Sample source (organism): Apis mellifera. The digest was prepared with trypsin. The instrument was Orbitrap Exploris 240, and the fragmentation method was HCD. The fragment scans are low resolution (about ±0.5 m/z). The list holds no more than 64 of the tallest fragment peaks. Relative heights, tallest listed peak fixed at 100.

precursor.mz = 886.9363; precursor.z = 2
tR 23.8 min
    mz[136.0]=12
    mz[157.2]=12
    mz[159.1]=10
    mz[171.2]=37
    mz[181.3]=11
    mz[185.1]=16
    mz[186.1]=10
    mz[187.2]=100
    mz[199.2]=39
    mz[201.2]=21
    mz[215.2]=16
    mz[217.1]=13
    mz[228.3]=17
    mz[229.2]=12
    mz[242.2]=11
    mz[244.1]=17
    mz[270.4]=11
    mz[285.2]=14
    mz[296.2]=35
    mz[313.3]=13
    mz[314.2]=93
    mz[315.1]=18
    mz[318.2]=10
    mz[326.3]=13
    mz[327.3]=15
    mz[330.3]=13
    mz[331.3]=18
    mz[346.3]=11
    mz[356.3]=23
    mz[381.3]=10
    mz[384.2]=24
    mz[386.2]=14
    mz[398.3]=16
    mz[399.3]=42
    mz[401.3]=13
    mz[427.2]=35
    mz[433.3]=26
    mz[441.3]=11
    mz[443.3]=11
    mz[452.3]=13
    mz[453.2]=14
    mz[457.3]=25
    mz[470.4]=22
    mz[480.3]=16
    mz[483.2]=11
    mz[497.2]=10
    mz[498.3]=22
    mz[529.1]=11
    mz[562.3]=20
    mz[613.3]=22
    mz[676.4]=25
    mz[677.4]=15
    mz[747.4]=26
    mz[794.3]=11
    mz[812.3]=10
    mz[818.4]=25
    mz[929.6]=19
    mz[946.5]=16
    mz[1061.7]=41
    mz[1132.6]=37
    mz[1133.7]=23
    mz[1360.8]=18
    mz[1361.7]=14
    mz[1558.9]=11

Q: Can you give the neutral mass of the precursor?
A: 1771.858 Da, which is the difference m/z − 1.00728 multiplied by 2.

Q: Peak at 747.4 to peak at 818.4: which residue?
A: The observed gap, 71.0, agrees with the residue mass of alanine (A), 71.0.

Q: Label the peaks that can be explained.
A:
187.2 → a(2)
1061.7 → y(10)
1132.6 → y(11)
433.3 → y(4)
747.4 → y(7)
676.4 → y(6)
818.4 → y(8)
1133.7 → y(11) M+1
613.3 → a(6)
201.2 → y(2)-17
562.3 → y(5)
1360.8 → y(13)
215.2 → b(2)
946.5 → y(9)
1361.7 → y(13) M+1
346.3 → y(3)
1558.9 → y(15)

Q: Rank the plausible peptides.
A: TIPTDLADQAANESQAK
How sure: almost certain
Competing matches: n/a

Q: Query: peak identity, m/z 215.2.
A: Assignment for m/z 215.2: b(2), i.e. the first 2 residues (TI), charge 1+.